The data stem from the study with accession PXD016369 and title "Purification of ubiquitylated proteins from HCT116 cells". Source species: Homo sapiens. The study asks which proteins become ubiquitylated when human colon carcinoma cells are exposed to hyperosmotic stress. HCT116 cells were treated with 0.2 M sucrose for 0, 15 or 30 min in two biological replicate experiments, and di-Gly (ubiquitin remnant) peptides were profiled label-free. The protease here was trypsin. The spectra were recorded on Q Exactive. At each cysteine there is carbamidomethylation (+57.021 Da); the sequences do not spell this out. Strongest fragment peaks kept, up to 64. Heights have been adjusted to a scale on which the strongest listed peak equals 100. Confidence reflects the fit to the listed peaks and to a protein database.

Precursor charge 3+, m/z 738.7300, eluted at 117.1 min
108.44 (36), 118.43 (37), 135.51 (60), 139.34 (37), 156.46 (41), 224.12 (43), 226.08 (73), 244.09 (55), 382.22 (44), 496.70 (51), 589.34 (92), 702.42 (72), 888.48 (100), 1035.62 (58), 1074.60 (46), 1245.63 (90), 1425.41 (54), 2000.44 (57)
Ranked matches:
1) ENAPAIIFIDEIDAIATK(gg)R [0.90]
Mods: a diglycine remnant of ubiquitin on K18 | Chemical formula: C98H160N26O32 | Error: -0.5 ppm | Bonds covered: 5 of 18 | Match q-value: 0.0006 | Residues whose order the peaks leave open: E1-N2, A3-I9, D10-I12, D13-A14, A16-R19
Annotation: 226.08 b2-H2O, 244.09 b2, 589.34 y4, 702.42 y5, 888.48 y7, 1245.63 y10